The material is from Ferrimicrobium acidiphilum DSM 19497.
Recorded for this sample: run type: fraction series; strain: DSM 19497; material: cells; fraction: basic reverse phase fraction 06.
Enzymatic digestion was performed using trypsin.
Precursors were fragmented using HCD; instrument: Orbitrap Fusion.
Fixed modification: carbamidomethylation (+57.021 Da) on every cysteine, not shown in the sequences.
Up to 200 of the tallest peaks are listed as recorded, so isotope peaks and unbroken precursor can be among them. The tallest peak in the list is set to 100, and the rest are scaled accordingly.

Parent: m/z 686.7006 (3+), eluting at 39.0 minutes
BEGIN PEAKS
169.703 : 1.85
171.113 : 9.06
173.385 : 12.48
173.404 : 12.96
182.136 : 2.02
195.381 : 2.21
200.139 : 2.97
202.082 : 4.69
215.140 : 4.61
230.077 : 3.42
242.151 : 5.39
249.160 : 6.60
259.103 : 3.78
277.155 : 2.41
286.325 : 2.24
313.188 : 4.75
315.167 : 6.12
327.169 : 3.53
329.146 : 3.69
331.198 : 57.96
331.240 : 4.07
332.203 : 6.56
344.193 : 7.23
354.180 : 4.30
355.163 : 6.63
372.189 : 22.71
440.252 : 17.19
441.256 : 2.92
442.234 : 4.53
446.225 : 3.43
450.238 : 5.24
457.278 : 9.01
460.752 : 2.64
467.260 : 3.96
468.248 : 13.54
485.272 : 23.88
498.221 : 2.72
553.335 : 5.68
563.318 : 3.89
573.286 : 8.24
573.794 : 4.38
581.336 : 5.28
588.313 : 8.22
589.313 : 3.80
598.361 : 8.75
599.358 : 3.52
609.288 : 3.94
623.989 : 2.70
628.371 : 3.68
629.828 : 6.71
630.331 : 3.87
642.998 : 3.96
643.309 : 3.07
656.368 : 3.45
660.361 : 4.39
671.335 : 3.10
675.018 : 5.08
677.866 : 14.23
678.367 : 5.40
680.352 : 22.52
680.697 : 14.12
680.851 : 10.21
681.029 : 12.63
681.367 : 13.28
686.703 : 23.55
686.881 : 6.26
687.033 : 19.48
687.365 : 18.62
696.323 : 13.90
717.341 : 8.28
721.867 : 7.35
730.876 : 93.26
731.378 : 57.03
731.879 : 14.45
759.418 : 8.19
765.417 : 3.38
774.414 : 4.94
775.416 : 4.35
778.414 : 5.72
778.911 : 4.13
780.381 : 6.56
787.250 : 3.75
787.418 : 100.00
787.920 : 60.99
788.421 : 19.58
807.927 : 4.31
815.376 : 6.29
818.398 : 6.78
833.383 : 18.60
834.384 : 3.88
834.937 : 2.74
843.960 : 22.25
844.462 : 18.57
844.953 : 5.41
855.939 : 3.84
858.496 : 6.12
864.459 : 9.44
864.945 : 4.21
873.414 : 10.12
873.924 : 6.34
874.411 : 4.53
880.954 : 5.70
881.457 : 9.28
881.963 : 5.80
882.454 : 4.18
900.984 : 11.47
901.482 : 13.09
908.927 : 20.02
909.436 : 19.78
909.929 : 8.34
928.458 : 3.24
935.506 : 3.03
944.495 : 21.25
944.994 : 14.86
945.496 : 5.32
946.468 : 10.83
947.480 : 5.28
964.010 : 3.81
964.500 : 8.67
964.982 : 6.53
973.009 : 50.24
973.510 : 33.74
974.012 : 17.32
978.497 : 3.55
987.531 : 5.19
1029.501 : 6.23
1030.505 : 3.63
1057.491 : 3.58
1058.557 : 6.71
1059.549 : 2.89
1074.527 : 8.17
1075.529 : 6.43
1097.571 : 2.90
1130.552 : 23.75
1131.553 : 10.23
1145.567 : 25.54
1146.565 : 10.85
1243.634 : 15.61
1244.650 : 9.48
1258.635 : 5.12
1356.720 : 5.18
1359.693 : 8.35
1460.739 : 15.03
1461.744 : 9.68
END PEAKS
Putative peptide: IGSNLITTLAQLHSYDPSK
Reliability: 0.99
Formula: C91H148N24O30 | Mass error: +0.3 ppm | Share of listed intensity explained: 71% | Bonds covered: 16 of 18 | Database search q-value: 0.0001 | Observed mass: 2057.080 Da
Peaks accounted for:
- 787.418: y14++
- 730.876: y13++
- 787.920: y14++ M+1
- 331.198: y3
- 731.378: y13++ M+1
- 973.009: y18++
- 973.510: y18++ M+1
- 1145.567: y10
- 485.272: b5
- 686.703: parent+++
- 372.189: b4
- 680.352: y12++
- 843.960: y15++
- 944.495: y17++
- 788.421: y14++ M+2
- 687.033: parent+++ M+1
- 687.365: parent+++ M+2
- 833.383: y7
- 844.462: y15++ M+1
- 974.012: y18++ M+2
- 1460.739: y13
- 944.994: y17++ M+1
- 731.879: y13++ M+2
- 680.697: parent-H2O+++
- 696.323: y6
- 468.248: b5-NH3
- 681.367: parent-H2O+++ M+2
- 901.482: y16++ M+1
- 681.029: parent-H2O+++ M+1
- 900.984: y16++
- 1146.565: y10 M+1
- 946.468: y8
- 680.851: y12++ M+1
- 1461.744: y13 M+1
- 864.459: b16++
- 171.113: b2
- 457.278: a5
- 598.361: b6
- 964.500: y18-NH3++
- 1359.693: y12
- 573.286: y10++
- 1074.527: y9
- 721.867: y13-H2O++
- 344.193: a4
- 629.828: y11++
- 355.163: b4-NH3
- 332.203: y3 M+1
- 1075.529: y9 M+1
- 815.376: y7-H2O
- 315.167: internal SNL
- 778.414: y14-H2O++
- 242.151: internal QL
- 945.496: y17++ M+2
- 581.336: b6-NH3
- 1258.635: y11
- 313.188: y3-H2O
- 202.082: internal SN
- 215.140: internal IT
- 354.180: b4-H2O
- 778.911: y14-H2O++ M+1
- 467.260: b5-H2O
- 609.288: y5
- 834.384: y7 M+1
- 630.331: y11++ M+1
- 855.939: b16-NH3++
- 964.010: y18-H2O++
- 259.103: internal GSN
- 1057.491: y9-NH3
- 446.225: y4
- 928.458: y8-H2O